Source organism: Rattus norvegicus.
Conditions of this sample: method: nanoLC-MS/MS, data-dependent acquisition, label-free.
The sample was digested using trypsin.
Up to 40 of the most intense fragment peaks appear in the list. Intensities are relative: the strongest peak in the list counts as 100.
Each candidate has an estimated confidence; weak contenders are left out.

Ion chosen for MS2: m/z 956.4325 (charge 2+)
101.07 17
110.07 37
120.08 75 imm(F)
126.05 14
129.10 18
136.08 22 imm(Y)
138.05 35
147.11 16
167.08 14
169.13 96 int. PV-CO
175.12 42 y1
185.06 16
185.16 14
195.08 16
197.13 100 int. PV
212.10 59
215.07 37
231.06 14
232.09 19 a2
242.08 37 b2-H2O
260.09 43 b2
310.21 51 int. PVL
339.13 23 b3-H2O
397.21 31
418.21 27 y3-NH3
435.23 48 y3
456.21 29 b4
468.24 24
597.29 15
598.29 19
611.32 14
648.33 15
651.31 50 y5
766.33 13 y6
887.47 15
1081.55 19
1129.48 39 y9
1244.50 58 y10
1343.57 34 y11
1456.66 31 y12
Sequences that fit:
* [Carbamidomethyl]-DSPVLVDSFEDSEPYR: 60%
* D[Carbamidomethyl]SPVLVDSFEDSEPYR: 15%